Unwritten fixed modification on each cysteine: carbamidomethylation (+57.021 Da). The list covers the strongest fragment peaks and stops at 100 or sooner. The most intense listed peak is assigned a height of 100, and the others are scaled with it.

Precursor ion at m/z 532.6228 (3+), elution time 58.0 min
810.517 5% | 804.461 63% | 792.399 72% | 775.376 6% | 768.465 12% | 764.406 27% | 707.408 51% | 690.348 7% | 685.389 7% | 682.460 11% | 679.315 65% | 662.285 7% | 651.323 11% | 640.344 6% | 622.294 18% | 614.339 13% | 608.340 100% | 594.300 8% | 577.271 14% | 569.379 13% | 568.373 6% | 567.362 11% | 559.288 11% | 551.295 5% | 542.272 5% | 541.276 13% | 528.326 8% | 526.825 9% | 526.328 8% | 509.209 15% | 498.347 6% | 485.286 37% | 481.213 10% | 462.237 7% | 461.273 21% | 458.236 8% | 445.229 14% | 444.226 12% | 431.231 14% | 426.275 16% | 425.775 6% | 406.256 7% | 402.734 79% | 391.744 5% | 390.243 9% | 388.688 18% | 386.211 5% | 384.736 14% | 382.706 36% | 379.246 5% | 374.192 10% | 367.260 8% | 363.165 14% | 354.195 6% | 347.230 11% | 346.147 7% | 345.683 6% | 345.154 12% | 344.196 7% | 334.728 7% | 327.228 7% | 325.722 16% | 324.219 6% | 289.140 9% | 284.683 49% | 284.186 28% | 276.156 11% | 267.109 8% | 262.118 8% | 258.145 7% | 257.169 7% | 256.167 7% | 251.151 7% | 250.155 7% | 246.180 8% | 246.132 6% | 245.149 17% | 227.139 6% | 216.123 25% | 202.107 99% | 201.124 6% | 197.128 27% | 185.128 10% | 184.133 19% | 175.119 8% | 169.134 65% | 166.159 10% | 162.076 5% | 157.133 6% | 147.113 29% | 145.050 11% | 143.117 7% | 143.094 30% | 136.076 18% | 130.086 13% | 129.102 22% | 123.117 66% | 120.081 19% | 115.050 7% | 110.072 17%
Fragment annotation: 147.113 = y1, 246.180 = y2, 347.230 = y3, 461.273 = y4, 608.340 = y5, 707.408 = y6, 804.461 = y7, 402.734 = y7^2, 509.209 = b5, 622.294 = b6, 679.315 = b7, 792.399 = b8, 445.229 = b9^2, 129.102 = y1-H2O, 130.086 = y1-NH3, 662.285 = b7-NH3, 775.376 = b8-NH3, 559.288 = b11-H2O^2, 115.050 = a2, 481.213 = a5, 594.300 = a6, 651.323 = a7, 764.406 = a8, 344.196 = int PVF, 345.154 = int FNT-H2O, 363.165 = int FNT, 458.236 = int PVFN, 462.237 = int VFNT, 110.072 = Imm-H, 120.081 = Imm-F
Top hit: (fo)-GGQTHLGLPVFNTVK (0.80); GGQT(fo)HLGLPVFNTVK (0.10)
The doubt is over which residue is modified.
Neutral mass: 1594.847 Da

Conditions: The digestion used trypsin. Recorded with HCD fragmentation (instrument: Q Exactive HF-X).